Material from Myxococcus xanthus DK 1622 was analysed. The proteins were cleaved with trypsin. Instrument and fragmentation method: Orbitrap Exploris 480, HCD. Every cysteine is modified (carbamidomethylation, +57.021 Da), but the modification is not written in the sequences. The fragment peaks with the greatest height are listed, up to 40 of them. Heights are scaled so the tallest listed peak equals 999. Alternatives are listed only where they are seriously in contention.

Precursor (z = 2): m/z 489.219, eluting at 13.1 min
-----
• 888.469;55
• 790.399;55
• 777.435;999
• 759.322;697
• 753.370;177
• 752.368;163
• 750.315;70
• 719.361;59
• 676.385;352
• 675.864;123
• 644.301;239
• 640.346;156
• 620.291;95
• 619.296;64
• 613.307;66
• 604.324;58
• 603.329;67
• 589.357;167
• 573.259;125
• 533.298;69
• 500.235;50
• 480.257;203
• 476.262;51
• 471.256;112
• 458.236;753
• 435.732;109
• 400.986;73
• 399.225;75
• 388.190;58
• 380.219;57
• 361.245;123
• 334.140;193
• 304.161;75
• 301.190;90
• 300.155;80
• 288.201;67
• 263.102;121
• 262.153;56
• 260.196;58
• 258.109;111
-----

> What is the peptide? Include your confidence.
#1 AFDADPDAR (99%)

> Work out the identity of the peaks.
334.14 → b3
458.24 → y4
573.26 → y5
644.30 → y6
759.32 → y7